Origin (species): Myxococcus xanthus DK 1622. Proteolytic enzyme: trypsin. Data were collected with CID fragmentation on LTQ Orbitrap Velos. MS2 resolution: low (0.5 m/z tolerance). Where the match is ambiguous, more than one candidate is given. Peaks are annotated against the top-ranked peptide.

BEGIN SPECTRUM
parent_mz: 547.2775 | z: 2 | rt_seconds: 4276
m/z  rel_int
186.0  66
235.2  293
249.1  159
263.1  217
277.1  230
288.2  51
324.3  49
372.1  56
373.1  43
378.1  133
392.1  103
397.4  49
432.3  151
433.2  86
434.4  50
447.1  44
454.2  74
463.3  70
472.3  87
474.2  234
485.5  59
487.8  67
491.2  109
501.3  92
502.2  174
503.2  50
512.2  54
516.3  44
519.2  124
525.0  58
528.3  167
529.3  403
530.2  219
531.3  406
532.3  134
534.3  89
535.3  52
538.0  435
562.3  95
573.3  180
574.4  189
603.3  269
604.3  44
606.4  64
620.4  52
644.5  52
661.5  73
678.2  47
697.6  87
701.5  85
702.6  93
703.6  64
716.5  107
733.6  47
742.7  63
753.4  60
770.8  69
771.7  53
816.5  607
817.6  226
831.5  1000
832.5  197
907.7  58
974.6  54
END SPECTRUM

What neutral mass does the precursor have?
By the relation M = (m/z − 1.00728) × 2, M is 1092.540 Da.

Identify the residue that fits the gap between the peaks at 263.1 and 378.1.
Gap of 115.0 observed, consistent with residue mass 115.0 for aspartate (D).

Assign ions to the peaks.
235.2: a2; 263.1: b2; 378.1: b3; 463.3: a4; 474.2: y4; 491.2: b4; 538.0: parent-H2O++; 603.3: y5; 604.3: y5 M+1; 620.4: b5; 716.5: y6; 831.5: y7; 832.5: y7 M+1

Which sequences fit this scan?
YVDIEDLAR [probable]

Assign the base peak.
Assignment for m/z 831.5: y7, i.e. the last 7 residues (DIEDLAR), charge 1+.

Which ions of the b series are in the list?
b2, b3, b4 and b5.